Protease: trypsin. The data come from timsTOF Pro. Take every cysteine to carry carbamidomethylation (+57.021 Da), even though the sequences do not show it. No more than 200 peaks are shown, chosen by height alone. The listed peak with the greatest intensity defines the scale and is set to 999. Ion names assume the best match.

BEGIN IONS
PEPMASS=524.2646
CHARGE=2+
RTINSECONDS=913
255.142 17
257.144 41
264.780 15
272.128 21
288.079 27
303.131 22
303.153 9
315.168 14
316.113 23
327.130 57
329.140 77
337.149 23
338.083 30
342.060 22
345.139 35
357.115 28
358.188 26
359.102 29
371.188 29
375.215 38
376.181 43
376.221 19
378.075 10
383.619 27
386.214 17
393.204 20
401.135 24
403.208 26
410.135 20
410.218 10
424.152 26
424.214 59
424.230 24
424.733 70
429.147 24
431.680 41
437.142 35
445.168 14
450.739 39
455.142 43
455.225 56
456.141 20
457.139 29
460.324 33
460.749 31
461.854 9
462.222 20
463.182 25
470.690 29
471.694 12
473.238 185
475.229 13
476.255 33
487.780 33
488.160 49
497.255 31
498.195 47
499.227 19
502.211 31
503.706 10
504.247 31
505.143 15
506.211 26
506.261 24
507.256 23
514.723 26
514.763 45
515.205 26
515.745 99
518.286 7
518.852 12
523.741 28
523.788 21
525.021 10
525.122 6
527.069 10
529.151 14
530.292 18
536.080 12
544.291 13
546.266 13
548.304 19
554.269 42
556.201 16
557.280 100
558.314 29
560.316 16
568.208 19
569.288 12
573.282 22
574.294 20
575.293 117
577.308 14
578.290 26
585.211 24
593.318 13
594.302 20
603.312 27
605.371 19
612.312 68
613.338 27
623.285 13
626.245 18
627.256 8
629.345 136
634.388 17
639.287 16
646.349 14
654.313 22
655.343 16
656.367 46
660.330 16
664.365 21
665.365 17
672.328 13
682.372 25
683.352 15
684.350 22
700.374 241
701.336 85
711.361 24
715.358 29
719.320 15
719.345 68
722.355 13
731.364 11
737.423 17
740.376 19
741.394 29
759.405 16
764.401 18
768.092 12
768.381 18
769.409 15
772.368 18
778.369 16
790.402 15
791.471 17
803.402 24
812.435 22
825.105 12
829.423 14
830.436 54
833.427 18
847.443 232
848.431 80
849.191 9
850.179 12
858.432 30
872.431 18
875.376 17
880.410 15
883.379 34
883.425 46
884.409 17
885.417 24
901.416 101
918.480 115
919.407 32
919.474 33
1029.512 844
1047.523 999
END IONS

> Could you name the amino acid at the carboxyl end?
Lysine (K)

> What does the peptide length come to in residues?
Length: 10 residues.

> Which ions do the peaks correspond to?
ion	m/z
y4	376.181
y5 +P	473.238
y7 +AR	700.374
y8 +F	847.443
y9 +A	918.480
b5	575.293
b9	901.416
y5-H2O	455.225
y6-NH3	612.312
y7-NH3	683.352
y9-H2O++	450.739
b5-H2O	557.280
b7-H2O	711.361
b8-H2O	768.381
p	1047.523
internal-PGGD	327.130
internal-FAR	375.215
internal-FAR isotope	376.221

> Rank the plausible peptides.
EAFARPGGDK
Estimated confidence: 99%

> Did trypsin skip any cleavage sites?
It has none.

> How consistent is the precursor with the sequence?
Expected m/z 524.2645; deviation +0.1 ppm.

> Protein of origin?
Pyruvate dehydrogenase E1 component (CCNA_01263, A0A0H3C7Q0), residues 233 to 242.